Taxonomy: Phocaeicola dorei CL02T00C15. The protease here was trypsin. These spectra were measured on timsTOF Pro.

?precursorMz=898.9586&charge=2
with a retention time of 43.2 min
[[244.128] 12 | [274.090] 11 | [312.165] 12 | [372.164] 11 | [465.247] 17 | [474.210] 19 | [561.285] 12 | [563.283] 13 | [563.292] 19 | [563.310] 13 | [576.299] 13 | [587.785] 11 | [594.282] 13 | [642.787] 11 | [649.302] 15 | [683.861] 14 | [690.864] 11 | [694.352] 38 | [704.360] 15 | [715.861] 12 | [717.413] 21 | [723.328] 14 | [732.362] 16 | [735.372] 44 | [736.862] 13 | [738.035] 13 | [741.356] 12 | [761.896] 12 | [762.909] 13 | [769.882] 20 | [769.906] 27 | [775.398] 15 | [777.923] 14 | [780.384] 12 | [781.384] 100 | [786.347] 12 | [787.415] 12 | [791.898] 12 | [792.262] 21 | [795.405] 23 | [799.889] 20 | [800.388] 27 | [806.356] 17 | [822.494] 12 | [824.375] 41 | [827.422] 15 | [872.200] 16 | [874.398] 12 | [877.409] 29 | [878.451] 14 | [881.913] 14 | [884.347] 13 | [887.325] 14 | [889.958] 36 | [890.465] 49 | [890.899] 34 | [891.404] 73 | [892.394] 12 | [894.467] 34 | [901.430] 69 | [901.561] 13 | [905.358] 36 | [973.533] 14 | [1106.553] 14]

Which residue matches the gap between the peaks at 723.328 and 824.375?
Observed 101.047, residue mass 101.048, matched to threonine (T).

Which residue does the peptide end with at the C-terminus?
The residue is lysine (K).

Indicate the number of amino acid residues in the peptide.
16 amino acid residues.

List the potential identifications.
VVEHEETPSILGMVEK
Assignment confidence: 0.99

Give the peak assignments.
465.25 (b4), 561.29 (b10^2+), 563.28 (y5), 594.28 (b5), 723.33 (b6), 735.37 (y13^2+), 799.89 (y14^2+), 800.39 (y14^2+ 13C), 806.36 (b7-18), 824.38 (b7), 889.96 (parent-18^2+), 890.47 (parent-18^2+ 13C), 973.53 (y9)

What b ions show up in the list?
b4, b5, b6, b7 and b10.

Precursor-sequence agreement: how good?
The expected m/z is 898.9586, making the error 0.0 ppm.